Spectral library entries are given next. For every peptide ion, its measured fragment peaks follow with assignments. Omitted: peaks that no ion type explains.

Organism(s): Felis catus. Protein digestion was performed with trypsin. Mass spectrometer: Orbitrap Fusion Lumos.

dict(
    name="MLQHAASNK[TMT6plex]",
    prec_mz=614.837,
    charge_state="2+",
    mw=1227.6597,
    peak_list=[(101.071, 174, "imm. Q"), (110.071, 276, "imm. H"), (209.102, 211, "internal HA"), (217.136, 178, "a2"), (230.169, 148, "intact tag"), (245.131, 78, "b2"), (373.188, 137, "b3"), (376.275, 120, "y1"), (428.745, 426, "y6++"), (482.254, 163, "a4"), (483.768, 255, "y7-H2O++"), (484.261, 155, "y7-NH3++"), (490.318, 119, "y2"), (510.248, 180, "b4"), (553.291, 107, "a5"), (577.350, 434, "y3"), (581.285, 186, "b5"), (648.386, 817, "y4"), (719.423, 1000, "y5"), (856.483, 344, "y6"), (984.544, 102, "y7")]
)
Confidence in the match: 99%

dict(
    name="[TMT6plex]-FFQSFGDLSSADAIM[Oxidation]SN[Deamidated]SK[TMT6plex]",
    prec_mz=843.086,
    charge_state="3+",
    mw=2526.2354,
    peak_list=[(120.080, 247, "imm. F"), (159.076, 84, "internal SA"), (201.123, 73, "internal LS"), (230.170, 279, "intact tag"), (320.123, 101, "internal FGD"), (324.181, 64, "y4-H2O++"), (345.140, 63, "internal SADA"), (361.134, 86, "internal SSAD"), (376.275, 174, "y1"), (377.239, 67, "b1"), (463.307, 532, "y2"), (524.306, 168, "b2"), (578.334, 247, "y3"), (652.365, 327, "b3"), (665.367, 430, "y4"), (711.406, 66, "a4"), (721.384, 227, "b4-H2O"), (739.396, 361, "b4"), (748.404, 390, "y5-CH4SO"), (812.401, 309, "y5"), (858.467, 69, "a5"), (886.466, 194, "b5"), (925.487, 103, "y6"), (1047.550, 66, "y8-CH4SO"), (1058.513, 1000, "b7"), (1111.546, 64, "y8"), (1171.595, 222, "b8"), (1240.616, 103, "b9-H2O"), (1258.633, 93, "b9")]
)
Confidence in the match: 98%

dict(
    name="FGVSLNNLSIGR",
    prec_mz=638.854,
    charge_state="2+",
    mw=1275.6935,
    peak_list=[(120.080, 374, "imm. F"), (173.128, 103, "internal SL-CO"), (175.118, 113, "y1"), (177.101, 66, "a2"), (187.107, 40, "internal VS"), (201.123, 53, "internal SL"), (205.096, 280, "b2"), (232.140, 137, "y2"), (244.128, 73, "internal GVS"), (304.165, 58, "b3"), (342.178, 51, "internal LNN"), (345.223, 74, "y3"), (373.186, 53, "b4-H2O"), (432.255, 261, "y4"), (545.339, 154, "y5"), (642.353, 55, "y6-NH3"), (659.382, 305, "y6"), (756.399, 65, "y7-NH3"), (773.424, 626, "y7"), (886.508, 338, "y8"), (955.526, 44, "y9-H2O"), (956.512, 84, "y9-NH3"), (973.539, 1000, "y9"), (1072.608, 80, "y10"), (1129.626, 122, "y11")]
)
Confidence in the match: 99%

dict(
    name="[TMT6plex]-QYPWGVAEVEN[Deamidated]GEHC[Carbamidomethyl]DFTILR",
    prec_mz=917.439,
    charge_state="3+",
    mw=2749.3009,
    peak_list=[(110.071, 248, "imm. H"), (175.118, 187, "y1"), (201.086, 99, "internal AE"), (230.169, 172, "intact tag"), (284.139, 64, "internal PW"), (288.202, 72, "y2"), (330.233, 76, "a1"), (358.228, 359, "b1"), (401.286, 60, "y3"), (493.296, 110, "a2"), (502.334, 80, "y4"), (521.291, 646, "b2"), (531.262, 238, "y8++"), (624.293, 175, "y10++"), (649.401, 334, "y5"), (681.807, 159, "y11++"), (737.324, 82, "y12-H2O++"), (764.428, 188, "y6"), (776.425, 88, "a4"), (804.420, 255, "b4"), (861.442, 1000, "b5"), (924.458, 387, "y7"), (932.517, 83, "a6"), (960.510, 323, "b6"), (1031.547, 177, "b7"), (1061.515, 216, "y8"), (1160.590, 262, "b8"), (1247.579, 269, "y10"), (1362.604, 268, "y11"), (1491.645, 182, "y12")]
)
Confidence in the match: 99%

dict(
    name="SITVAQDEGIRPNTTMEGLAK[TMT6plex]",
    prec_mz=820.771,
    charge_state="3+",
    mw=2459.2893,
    peak_list=[(173.128, 1000, "a2"), (201.123, 552, "b2"), (230.170, 303, "intact tag"), (272.159, 69, "internal TVA"), (284.160, 566, "b3-H2O"), (302.171, 333, "b3"), (376.276, 403, "y1"), (383.229, 203, "b4-H2O"), (401.240, 59, "b4"), (447.313, 463, "y2"), (560.397, 87, "y3"), (617.418, 409, "y4"), (715.386, 67, "y11-NH3++"), (723.900, 223, "y11++"), (746.463, 191, "y5"), (780.442, 64, "y12++"), (808.953, 338, "y13++"), (864.473, 85, "y14-H2O++"), (864.974, 101, "y14-H2O++ 13C"), (873.474, 414, "y14++"), (877.500, 97, "y6"), (930.988, 386, "y15++"), (978.543, 77, "y7"), (986.012, 115, "y16-H2O++"), (986.509, 276, "y16-NH3++"), (995.018, 343, "y16++"), (1022.026, 81, "y17-NH3++"), (1030.536, 938, "y17++"), (1080.070, 200, "y18++"), (1130.595, 281, "y19++"), (1290.692, 196, "y10")]
)
Confidence in the match: 99%